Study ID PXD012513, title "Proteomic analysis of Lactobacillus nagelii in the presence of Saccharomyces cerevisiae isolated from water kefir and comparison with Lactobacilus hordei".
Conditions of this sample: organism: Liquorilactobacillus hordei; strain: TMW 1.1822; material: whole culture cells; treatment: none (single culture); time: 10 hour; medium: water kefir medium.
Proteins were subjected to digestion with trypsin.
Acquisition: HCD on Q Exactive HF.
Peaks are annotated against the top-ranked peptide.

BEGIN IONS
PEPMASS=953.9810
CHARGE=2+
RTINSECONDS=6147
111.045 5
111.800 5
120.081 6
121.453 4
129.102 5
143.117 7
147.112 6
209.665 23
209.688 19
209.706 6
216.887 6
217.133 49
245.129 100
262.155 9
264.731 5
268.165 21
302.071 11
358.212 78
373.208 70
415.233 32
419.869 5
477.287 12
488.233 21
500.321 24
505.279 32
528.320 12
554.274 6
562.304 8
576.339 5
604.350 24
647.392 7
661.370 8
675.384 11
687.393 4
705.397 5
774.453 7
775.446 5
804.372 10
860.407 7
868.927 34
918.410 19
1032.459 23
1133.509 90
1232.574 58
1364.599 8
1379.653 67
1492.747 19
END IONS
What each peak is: 120.08 [imm. F], 129.10 [y1-H2O], 143.12 [a2], 147.11 [y1], 217.13 [int(PF-CO)], 245.13 [int(PF)], 268.17 [b3], 358.21 [int(IPF)], 373.21 [y3], 415.23 [b4], 488.23 [y4], 500.32 [a5], 505.28 [int(PFLF)], 528.32 [b5], 604.35 [int(PFLFV)], 647.39 [a6], 675.38 [b6], 705.40 [int(PFLFVT)], 774.45 [b7], 804.37 [y7], 860.41 [y15-NH3++], 868.93 [y15++], 918.41 [y8], 1032.46 [y9], 1133.51 [y10], 1232.57 [y11], 1379.65 [y12]
Best candidate: GIPFLFVTNNSTQDPEK - firm
Chemical formula: C86H131N21O28
Calculated monoisotopic mass: 1905.9472 Da
Mass error: +0.1 ppm
Observed mass: 1905.947 Da